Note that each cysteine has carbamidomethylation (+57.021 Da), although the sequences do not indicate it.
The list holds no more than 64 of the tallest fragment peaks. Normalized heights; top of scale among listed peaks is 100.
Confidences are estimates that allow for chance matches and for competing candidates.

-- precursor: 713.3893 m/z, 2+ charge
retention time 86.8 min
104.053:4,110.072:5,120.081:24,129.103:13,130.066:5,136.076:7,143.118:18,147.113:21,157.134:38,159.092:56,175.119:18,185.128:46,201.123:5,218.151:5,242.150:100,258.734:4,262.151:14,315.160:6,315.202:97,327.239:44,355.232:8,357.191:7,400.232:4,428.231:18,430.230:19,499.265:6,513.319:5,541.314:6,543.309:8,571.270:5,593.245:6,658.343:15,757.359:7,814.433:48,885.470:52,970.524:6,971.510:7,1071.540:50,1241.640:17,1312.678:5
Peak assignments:
y1 +K 147.113
y2 +A 218.151
y3 +P 315.202
y4 +D 430.230
y5 +I 543.309
y6 +D 658.343
y8 +GV 814.433
y9 +A 885.470
y10 +W 1071.540
y12 +GL 1241.640
y13 +A 1312.678
b2 +IA 185.128
b3 +G 242.150
b4 +L 355.232
b5 +W 541.314
y1-H2O 129.103
y2-NH3 201.123
a2 157.134
a4 327.239
a5 513.319
internal GLW 357.191
internal AGLW 428.231
immonium W 159.092
Best hit: IAGLWAGVDIDPAK
Confidence: 99%
Also possible: none
Error: -1.6 ppm; Matched intensity: 82%; Bond coverage: 12 of 13; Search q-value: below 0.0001; Source protein: ornithine aminotransferase (rocD, A0AAJ5VAC7); Location: 337-350; Order not fixed by the main ion series: G7-V8

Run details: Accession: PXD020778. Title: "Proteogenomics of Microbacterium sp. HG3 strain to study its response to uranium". Source species: Microbacterium sp. Proteolysis: trypsin. The peptides were measured on Q Exactive HF.